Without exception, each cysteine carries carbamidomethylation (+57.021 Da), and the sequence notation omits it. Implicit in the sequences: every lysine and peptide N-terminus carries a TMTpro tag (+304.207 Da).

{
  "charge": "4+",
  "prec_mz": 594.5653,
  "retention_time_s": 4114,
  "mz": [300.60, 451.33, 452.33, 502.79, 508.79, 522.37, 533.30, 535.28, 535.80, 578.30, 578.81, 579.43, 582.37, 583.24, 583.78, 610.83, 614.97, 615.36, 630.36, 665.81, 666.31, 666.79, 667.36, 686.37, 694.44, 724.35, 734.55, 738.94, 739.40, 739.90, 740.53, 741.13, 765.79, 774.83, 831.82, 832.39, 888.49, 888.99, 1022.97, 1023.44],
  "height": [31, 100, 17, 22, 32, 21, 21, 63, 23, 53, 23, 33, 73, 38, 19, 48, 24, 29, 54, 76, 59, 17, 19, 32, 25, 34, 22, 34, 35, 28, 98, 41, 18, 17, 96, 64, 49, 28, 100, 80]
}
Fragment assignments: 578.30 y10²⁺ | 686.37 y12²⁺ | 615.36 y15³⁺ | 533.30 b2 | 502.79 b5²⁺ | 610.83 b7²⁺ | 724.35 b9²⁺ | 774.83 b10²⁺ | 831.82 b11²⁺ | 888.49 b12²⁺ | 1022.97 b15²⁺ | 734.55 b16³⁺
Best hit: LDRWETDLNTNIPGDRR
Confidence in the match: high
PTMs: only the fixed ones; Calculated mass: 2374.2314 Da; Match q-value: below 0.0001; Observed mass: 2374.232 Da

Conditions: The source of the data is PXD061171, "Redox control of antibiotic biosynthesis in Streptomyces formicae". The sample analysed here came from Streptomyces formicae. Sample details: material: whole-cell biomass; medium: SFM agar; time: 5 days growth. The proteins were cleaved with trypsin. Instrument = Orbitrap Eclipse; fragmentation = CID. MS2 resolution: low (0.5 m/z tolerance).